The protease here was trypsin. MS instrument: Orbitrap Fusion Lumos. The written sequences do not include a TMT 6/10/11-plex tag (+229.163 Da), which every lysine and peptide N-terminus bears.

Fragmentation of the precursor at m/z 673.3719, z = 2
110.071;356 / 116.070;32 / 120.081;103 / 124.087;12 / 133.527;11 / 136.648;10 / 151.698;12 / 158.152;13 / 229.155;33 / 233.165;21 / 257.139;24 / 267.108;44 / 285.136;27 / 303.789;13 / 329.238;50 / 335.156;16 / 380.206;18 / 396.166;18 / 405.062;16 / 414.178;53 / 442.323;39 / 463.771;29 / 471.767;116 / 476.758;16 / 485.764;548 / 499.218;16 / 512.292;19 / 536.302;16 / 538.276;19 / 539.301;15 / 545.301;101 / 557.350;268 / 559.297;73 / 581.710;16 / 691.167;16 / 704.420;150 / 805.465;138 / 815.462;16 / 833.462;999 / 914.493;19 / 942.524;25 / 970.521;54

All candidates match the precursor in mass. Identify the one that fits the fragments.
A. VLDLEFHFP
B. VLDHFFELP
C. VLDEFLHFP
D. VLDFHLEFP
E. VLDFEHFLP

Option E, VLDFEHFLP. Tally of matched b and y ions: 4 for A, 6 for B, 5 for C, 5 for D and 10 for E.

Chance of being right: 0.99
What each peak is: 116.070 y1; 229.155 y2; 329.238 b1; 442.323 b2; 557.350 b3; 704.420 b4; 833.462 b5; 970.521 b6; 485.764 b6 2+; 559.297 b7 2+; 476.758 b6-H2O 2+; 805.465 a5; 942.524 a6; 257.139 int(HF-CO); 267.108 int(EH); 285.136 int(HF); 396.166 int(FEH-H2O); 414.178 int(FEH); 110.071 imm. H; 120.081 imm. F